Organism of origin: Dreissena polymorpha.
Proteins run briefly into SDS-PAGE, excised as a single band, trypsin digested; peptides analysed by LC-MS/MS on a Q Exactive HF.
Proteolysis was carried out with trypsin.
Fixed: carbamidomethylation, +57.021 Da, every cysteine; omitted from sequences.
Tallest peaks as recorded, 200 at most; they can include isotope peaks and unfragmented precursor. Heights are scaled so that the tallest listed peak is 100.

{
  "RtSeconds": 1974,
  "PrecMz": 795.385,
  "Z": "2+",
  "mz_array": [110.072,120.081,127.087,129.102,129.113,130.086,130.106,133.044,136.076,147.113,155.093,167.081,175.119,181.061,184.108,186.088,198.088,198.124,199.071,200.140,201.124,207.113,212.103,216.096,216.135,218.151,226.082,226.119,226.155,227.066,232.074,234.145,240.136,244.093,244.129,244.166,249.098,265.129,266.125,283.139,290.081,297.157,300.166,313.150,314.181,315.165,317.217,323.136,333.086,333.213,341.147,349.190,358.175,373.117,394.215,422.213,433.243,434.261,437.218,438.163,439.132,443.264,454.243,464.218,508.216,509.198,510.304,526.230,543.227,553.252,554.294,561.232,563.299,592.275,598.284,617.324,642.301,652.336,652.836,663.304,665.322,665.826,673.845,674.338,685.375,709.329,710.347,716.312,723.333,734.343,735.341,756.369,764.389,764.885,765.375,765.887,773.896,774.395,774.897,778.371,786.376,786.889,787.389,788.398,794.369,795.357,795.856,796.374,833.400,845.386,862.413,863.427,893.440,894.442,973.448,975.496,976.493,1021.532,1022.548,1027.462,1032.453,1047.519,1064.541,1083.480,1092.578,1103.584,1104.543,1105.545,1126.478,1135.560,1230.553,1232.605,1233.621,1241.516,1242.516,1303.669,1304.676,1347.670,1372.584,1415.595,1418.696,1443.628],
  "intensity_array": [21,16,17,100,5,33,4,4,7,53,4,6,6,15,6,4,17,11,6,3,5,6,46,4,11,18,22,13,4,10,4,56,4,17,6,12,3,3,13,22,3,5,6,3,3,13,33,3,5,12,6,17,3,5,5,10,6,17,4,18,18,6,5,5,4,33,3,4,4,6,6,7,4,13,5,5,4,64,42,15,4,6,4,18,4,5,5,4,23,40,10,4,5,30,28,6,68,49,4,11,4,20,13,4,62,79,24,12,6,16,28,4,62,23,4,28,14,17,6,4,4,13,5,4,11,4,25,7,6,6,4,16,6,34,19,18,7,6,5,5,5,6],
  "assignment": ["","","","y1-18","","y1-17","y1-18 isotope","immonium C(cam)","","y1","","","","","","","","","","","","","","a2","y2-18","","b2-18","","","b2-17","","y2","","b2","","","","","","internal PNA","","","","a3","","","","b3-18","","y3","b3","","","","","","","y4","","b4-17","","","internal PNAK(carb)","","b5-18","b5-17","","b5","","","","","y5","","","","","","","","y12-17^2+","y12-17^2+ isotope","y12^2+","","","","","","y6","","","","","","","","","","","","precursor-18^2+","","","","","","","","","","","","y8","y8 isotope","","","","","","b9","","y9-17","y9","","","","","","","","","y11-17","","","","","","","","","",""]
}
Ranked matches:
#1 QDPNAK(carb)VACETVSK (confidence 90%)
Mods: carbamylation on K6
Calculated mass: 1588.7515 Da
Bond coverage: 10 of 13
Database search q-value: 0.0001
Protein match: S-adenosylmethionine synthase (DPMN_024154, A0A9D4RC16)
Residues: 68-81
Taxon: Dreissena polymorpha
Neutral mass: 1588.755 Da
Residues the ladder does not order: Q1-D2, N4-A5, V7-A8